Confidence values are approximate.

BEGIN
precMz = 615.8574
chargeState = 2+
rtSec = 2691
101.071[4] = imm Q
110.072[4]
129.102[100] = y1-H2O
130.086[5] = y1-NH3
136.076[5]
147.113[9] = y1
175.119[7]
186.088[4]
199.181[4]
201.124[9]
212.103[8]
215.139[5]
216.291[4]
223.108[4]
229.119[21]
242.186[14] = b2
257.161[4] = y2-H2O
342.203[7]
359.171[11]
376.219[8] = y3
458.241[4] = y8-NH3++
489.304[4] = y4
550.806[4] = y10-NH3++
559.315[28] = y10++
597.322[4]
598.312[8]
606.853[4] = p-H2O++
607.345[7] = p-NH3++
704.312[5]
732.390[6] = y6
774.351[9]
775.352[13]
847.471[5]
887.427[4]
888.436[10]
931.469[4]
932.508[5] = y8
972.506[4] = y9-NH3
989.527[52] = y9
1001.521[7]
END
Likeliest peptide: LKGSINELTQK, probability 0.99
Molecular formula: C53H95N15O18 | Precursor error: +1.9 ppm | Share of listed intensity explained: 61% | Protein match: Early endosome antigen 1 (Eea1, Q8BL66) | Measured neutral mass: 1229.700 Da | Residues the ladder does not order: S4-I5, N6-E7, T9-Q10

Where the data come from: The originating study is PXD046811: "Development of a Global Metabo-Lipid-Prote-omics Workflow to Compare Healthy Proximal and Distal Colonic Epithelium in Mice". Sample origin: Mus musculus. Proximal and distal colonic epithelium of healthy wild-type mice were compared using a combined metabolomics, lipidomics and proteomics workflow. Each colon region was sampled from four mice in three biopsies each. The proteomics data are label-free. The sample: genotype: wild type; health: healthy. Proteolysis: trypsin. The instrument in this experiment was Q Exactive HF-X; ions were fragmented by HCD.